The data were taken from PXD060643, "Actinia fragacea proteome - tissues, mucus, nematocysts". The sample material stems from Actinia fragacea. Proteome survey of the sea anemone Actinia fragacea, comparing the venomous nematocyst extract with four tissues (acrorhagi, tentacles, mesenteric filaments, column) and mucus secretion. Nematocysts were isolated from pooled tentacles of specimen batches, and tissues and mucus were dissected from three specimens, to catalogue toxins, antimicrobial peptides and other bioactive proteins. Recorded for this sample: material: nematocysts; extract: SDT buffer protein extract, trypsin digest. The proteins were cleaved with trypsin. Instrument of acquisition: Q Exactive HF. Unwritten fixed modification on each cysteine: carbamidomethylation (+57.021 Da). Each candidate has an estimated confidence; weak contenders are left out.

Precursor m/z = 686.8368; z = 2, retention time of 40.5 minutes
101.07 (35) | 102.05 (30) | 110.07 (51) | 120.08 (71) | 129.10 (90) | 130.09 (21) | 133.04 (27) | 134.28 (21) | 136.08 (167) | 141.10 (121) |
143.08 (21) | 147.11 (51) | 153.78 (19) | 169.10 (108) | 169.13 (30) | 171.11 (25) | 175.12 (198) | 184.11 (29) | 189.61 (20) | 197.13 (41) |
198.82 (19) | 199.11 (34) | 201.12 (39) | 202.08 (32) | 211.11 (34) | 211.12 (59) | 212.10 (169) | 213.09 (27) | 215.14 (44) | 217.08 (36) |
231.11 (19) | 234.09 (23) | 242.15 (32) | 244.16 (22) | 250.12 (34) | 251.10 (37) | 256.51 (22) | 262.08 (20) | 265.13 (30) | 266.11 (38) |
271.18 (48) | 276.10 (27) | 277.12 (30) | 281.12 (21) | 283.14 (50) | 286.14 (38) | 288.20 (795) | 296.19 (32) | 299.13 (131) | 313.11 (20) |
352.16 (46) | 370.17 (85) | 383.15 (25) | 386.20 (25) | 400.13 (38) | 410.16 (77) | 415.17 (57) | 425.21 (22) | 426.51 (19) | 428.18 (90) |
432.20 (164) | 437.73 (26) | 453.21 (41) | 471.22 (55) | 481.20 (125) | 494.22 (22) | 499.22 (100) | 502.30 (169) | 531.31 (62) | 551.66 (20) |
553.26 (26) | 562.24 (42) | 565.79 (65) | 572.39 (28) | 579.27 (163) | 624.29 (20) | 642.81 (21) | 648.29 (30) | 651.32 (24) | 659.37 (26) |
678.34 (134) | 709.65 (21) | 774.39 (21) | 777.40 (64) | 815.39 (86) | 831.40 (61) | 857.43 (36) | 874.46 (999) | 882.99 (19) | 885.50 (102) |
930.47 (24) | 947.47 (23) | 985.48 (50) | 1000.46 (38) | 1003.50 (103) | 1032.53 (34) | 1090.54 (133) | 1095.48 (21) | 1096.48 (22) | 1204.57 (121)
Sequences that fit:
1. APNSEPVVFPCR: very strong, 99%
Calculated mass: 1371.6605 Da | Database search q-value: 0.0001 | Protein: Lipoxygenase homology domain-containing protein 1-like (LOC116308302, A0A6P8J4E4) | Protein positions: 902-913 | Order taken from the database: P10-C11
Peak annotations: 874.46: y7 | 175.12: y1 | 212.10: int PN | 432.20: y3 | 579.27: y4 | 678.34: y5 | 1090.54: y9 | 299.13: int PNS | 481.20: b5-H2O | 1204.57: y10 | 141.10: a2 | 169.10: b2 | 1003.50: y8 | 499.22: b5 | 428.18: int PNSE | 370.17: b4 | 120.08: immonium F | 777.40: y6 | 415.17: y3-NH3 | 471.22: a5 | 283.14: b3 | 985.48: y8-H2O | 352.16: b4-H2O | 562.24: y4-NH3 | 197.13: int PV | 266.11: b3-NH3 | 217.08: int SE | 857.43: y7-NH3 | 202.08: int NS | 296.19: int PVV | 169.13: int PV-CO | 265.13: b3-H2O | 102.05: immonium E | 184.11: int PN-CO | 133.04: immonium C(cam) | 437.73: y7^2 | 651.32: y11^2 | 642.81: y11-NH3^2 | 281.12: int PNS-H2O | 624.29: int PNSEPV